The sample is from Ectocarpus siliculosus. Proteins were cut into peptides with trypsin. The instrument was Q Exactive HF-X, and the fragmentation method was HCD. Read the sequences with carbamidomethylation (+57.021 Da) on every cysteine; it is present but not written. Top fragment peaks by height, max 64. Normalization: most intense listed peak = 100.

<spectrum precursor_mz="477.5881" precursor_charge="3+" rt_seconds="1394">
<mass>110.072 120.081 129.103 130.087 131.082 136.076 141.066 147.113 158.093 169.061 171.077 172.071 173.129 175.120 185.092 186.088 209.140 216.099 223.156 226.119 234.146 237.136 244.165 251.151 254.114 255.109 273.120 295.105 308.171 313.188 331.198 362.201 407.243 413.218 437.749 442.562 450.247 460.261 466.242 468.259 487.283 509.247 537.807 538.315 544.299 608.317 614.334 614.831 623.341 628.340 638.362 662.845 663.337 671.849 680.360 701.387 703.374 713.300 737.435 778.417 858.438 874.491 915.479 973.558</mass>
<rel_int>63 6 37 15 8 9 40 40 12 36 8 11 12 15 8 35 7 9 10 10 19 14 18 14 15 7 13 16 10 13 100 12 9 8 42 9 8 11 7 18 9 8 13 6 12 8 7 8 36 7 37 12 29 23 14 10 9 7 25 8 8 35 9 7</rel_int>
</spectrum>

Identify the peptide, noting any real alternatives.
ANGNTVHVGIHPSK
ID confidence: secure, 99%
Alternatives: none

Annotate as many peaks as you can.
110.072,H immonium
129.103,y(1)-H2O
130.087,y(1)-NH3
147.113,y(1)
158.093,a(2)
169.061,b(2)-NH3
172.071,internal NG
185.092,internal PS
186.088,b(2)
209.140,internal VH-CO
216.099,internal NT
223.156,internal IH-CO
226.119,y(4)-NH3²⁺
234.146,y(2)
237.136,internal VH
251.151,internal IH
255.109,internal GNT-H2O
273.120,internal GNT
308.171,internal GIH
313.188,y(3)-H2O
331.198,y(3)
407.243,internal HVGI
437.749,y(8)²⁺
450.247,y(4)-H2O
468.259,y(4)
487.283,y(9)²⁺
537.807,y(10)²⁺
614.334,y(12)-H2O²⁺
614.831,y(12)-NH3²⁺
623.341,y(12)²⁺
638.362,y(6)
671.849,y(13)-NH3²⁺
680.360,y(13)²⁺
737.435,y(7)
874.491,y(8)
973.558,y(9)

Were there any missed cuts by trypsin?
No missed sites.